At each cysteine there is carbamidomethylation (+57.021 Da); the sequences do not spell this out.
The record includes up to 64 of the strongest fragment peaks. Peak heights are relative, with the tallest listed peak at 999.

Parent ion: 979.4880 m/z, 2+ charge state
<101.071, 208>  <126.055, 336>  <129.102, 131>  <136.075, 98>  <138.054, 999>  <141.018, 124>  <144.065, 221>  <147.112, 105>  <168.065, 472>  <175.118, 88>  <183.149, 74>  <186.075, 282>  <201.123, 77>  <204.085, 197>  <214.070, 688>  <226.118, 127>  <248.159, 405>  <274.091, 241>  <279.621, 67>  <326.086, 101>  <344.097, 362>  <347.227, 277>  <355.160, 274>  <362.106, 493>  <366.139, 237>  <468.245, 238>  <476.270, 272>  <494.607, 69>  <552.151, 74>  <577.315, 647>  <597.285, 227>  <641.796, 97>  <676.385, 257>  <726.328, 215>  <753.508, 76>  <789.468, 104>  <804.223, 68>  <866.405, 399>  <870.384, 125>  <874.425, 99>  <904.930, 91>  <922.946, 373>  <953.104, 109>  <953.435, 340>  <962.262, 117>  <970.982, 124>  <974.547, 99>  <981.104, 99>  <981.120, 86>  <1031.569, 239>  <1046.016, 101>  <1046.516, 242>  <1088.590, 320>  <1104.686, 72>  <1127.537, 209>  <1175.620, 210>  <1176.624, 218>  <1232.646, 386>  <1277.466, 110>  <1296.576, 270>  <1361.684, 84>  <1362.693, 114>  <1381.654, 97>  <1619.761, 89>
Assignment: LPQEEEGSGGGQLVTEVTK (secure, 99%)
Molecular formula: C82H136N22O33 | Precursor error: -1.3 ppm | Backbone bonds with an ion: 17 of 18 | Protein: Protein AMBP (AMBP, P02760) | Species: Homo sapiens | Residues the ladder does not order: G11-Q12
Ion assignments: 101.071 is imm(Q) | 129.102 is y1-18 | 147.112 is y1 | 183.149 is a2 | 248.159 is y2 | 347.227 is y3 | 355.160 is internal PQE | 468.245 is b4 | 476.270 is y4 | 577.315 is y5 | 597.285 is b5 | 676.385 is y6 | 726.328 is b6 | 789.468 is y7 | 870.384 is b8 | 874.425 is y17^2 | 922.946 is y18^2 | 974.547 is y9 | 1031.569 is y10 | 1088.590 is y11 | 1175.620 is y12 | 1176.624 is y12 M+1 | 1232.646 is y13 | 1361.684 is y14 | 1362.693 is y14 M+1 | 1381.654 is b14 | 1619.761 is y16

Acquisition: The material is from Homo sapiens. Sample conditions: material: urine. Fragmentation was carried out by HCD.